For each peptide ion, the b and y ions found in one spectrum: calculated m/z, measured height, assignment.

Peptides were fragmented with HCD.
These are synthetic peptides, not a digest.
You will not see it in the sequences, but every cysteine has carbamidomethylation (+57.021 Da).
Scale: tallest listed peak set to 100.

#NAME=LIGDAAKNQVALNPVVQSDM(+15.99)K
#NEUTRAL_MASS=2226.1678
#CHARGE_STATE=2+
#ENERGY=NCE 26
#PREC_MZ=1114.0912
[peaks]
294.1482 ... 71% y2
496.2072 ... 43% y4
541.2980 ... 14% b6
624.2657 ... 43% y5
669.3930 ... 29% b7
723.3342 ... 43% y6
783.4359 ... 14% b8
911.4945 ... 29% b9
914.9829 ... 43% y17++
919.4553 ... 100% y8
1001.0071 ... 29% y19++
1010.5629 ... 57% b10
1033.4983 ... 43% y9
1081.6000 ... 29% b11
1146.5823 ... 29% y10
1194.6841 ... 43% b12
1217.6195 ... 57% y11
1308.7271 ... 57% b13
1316.6879 ... 14% y12
1504.8481 ... 14% b15
1558.7894 ... 29% y14
1603.9166 ... 29% b16
1934.0342 ... 14% b19

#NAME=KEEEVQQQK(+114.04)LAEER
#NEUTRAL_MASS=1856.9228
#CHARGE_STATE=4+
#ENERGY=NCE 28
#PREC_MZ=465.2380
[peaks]
175.1190 ... 10% y1
252.6243 ... 3% y4++
258.1448 ... 5% b2
258.6187 ... 1% b4++
304.1616 ... 27% y2
308.1529 ... 1% b5++
309.1663 ... 1% y5++
372.1821 ... 7% b6++
387.1874 ... 6% b3
414.5422 ... 4% b9+++
430.2352 ... 13% y6++
433.2041 ... 48% y3
436.2114 ... 4% b7++
494.2645 ... 5% y7++
500.2407 ... 4% b8++
504.2412 ... 100% y4
516.2300 ... 54% b4
558.2938 ... 6% y8++
577.2832 ... 2% y13+++
615.2985 ... 48% b5
617.3253 ... 40% y5
621.3097 ... 13% b9++
622.3231 ... 5% y9++
677.8517 ... 2% b10++
743.3570 ... 14% b6
859.4632 ... 6% y6
871.4156 ... 3% b7
987.5218 ... 2% y7
999.4742 ... 6% b8

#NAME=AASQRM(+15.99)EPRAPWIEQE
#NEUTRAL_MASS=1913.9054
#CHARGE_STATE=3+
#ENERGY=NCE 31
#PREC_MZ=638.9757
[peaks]
143.0815 ... 1% b2
148.0604 ... 33% y1
230.1135 ... 1% b3
276.1190 ... 20% y2
405.1616 ... 3% y3
522.2562 ... 3% b9++
557.7747 ... 5% b10++
606.3011 ... 2% b11++
699.3408 ... 80% b12++
755.8828 ... 100% b13++
790.3512 ... 8% b7
820.4041 ... 96% b14++
884.4334 ... 21% b15++

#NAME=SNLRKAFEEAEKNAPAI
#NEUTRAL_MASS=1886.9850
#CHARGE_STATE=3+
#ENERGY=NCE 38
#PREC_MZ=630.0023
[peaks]
132.1019 ... 92% y1
202.0822 ... 61% b2
203.1390 ... 42% y2
300.1918 ... 100% y3
315.1663 ... 6% b3
335.7034 ... 23% b6++
371.2289 ... 18% y4
409.2376 ... 15% b7++
471.2674 ... 31% b4
473.7589 ... 15% b8++
538.2802 ... 23% b9++
573.7988 ... 25% b10++
599.3624 ... 40% b5
613.3668 ... 13% y6
638.3200 ... 30% b11++
670.3995 ... 37% b6
702.3675 ... 36% b12++
742.4094 ... 16% y7
759.3890 ... 38% b13++
794.9075 ... 37% b14++
813.4465 ... 7% y8
817.4679 ... 24% b7
946.5105 ... 31% b8
1075.5531 ... 27% b9
1146.5902 ... 18% b10
1275.6328 ... 37% b11

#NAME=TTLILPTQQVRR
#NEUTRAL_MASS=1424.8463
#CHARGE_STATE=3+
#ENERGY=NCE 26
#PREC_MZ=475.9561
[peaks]
203.1026 ... 13% b2
316.1867 ... 4% b3
429.2708 ... 2% b4
442.7567 ... 34% y7++
499.2987 ... 44% y8++
555.8408 ... 63% y9++
612.3828 ... 100% y10++
662.9066 ... 9% y11++
884.5061 ... 1% y7

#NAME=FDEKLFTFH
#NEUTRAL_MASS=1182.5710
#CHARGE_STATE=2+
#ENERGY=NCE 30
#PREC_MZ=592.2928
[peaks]
156.0768 ... 100% y1
263.1026 ... 26% b2
303.1452 ... 23% y2
392.1452 ... 16% b3
396.7238 ... 8% y6++
404.1928 ... 21% y3
461.2451 ... 34% y7++
518.7585 ... 27% y8++
551.2612 ... 32% y4
633.3243 ... 21% b5
664.3453 ... 42% y5
780.3926 ... 8% b6
792.4403 ... 15% y6
881.4404 ... 9% b7
921.4828 ... 13% y7
1028.5088 ... 14% b8
1036.5098 ... 8% y8

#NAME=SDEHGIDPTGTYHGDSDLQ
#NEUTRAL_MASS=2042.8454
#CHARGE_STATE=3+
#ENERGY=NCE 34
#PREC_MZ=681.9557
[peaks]
147.0764 ... 33% y1
203.0663 ... 7% b2
260.1605 ... 3% y2
332.1089 ... 3% b3
377.6537 ... 1% b7++
469.1678 ... 40% b4
505.2147 ... 1% b10++
526.1892 ... 50% b5
546.7333 ... 2% y10++
597.2571 ... 4% y11++
639.2733 ... 34% b6
705.7997 ... 10% b13++
734.3104 ... 6% b14++
754.3002 ... 100% b7
791.8239 ... 21% b15++
835.3399 ... 7% b16++
851.3530 ... 2% b8
892.8533 ... 96% b17++
949.3954 ... 4% b18++
952.4007 ... 3% b9
1009.4221 ... 2% b10
1092.4592 ... 7% y10
1110.4698 ... 6% b11
1273.5331 ... 13% b12

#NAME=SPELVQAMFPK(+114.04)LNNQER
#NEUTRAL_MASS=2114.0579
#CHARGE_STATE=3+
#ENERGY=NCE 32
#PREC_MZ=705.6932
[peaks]
175.1190 ... 13% y1
185.0921 ... 18% b2
304.1616 ... 3% y2
314.1347 ... 26% b3
427.2187 ... 18% b4
432.2201 ... 6% y3
508.2676 ... 7% y7++
526.2871 ... 8% b5
546.2631 ... 9% y4
556.7940 ... 100% y8++
630.3282 ... 20% y9++
654.3457 ... 9% b6
660.3060 ... 30% y5
725.3828 ... 22% b7
728.3868 ... 3% b12++
731.3670 ... 6% y11++
773.3900 ... 42% y6
856.4233 ... 9% b8
901.4725 ... 3% y14++
1003.4918 ... 4% b9
1015.5280 ... 16% y7
1112.5807 ... 71% y8
1259.6492 ... 14% y9
1390.6896 ... 7% y10
1461.7267 ... 5% y11

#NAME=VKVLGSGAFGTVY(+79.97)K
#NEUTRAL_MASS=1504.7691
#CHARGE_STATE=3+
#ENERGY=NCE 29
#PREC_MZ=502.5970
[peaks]
147.1128 ... 7% y1
228.1707 ... 7% b2
295.6329 ... 4% y4++
324.1436 ... 1% y5++
327.2391 ... 4% b3
390.1425 ... 46% y2
397.6779 ... 13% y6++
440.3231 ... 3% b4
489.2109 ... 35% y3
497.3446 ... 2% b5
584.3766 ... 2% b6
590.2585 ... 29% y4
641.3981 ... 20% b7
647.2800 ... 100% y5
703.8576 ... 2% y13++
712.4352 ... 57% b8
794.3484 ... 25% y6
859.5036 ... 5% b9
916.5251 ... 2% b10
1066.4604 ... 3% y10

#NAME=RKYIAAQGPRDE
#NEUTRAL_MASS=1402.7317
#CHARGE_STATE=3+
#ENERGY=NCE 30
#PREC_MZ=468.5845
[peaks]
148.0604 ... 12% y1
258.6243 ... 7% y4++
281.1790 ... 6% b4++
287.1350 ... 6% y5++
316.6976 ... 6% b5++
351.1643 ... 6% y6++
352.2161 ... 3% b6++
416.2454 ... 7% b7++
448.2667 ... 8% b3
516.2413 ... 22% y4
561.3508 ... 10% b4
573.2627 ... 100% y5
628.8466 ... 3% b11++
632.3879 ... 27% b5
701.3213 ... 48% y6
703.4250 ... 14% b6
772.3584 ... 28% y7
843.3955 ... 13% y8

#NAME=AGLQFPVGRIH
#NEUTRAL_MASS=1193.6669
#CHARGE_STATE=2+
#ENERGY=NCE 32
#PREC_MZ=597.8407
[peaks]
156.0768 ... 11% y1
242.1499 ... 20% b3
269.1608 ... 2% y2
339.7059 ... 7% y6++
370.2085 ... 11% b4
413.2401 ... 3% y7++
482.2834 ... 8% y4
517.2769 ... 4% b5
581.3518 ... 5% y5
678.4045 ... 100% y6
825.4730 ... 35% y7
926.5207 ... 3% b9
953.5316 ... 6% y8
1039.6047 ... 2% b10

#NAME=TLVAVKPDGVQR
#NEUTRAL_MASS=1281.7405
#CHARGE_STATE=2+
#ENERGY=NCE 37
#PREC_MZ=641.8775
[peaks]
175.1190 ... 11% y1
215.1390 ... 73% b2
303.1775 ... 2% y2
314.2074 ... 39% b3
336.1772 ... 2% y6++
385.2445 ... 24% b4
400.2247 ... 11% y7++
459.2674 ... 65% y4
484.3130 ... 2% b5
485.2774 ... 5% y9++
534.8116 ... 10% y10++
574.2944 ... 5% y5
671.3471 ... 100% y6
799.4421 ... 38% y7
881.5091 ... 2% b9
898.5105 ... 25% y8
969.5476 ... 38% y9
1068.6160 ... 20% y10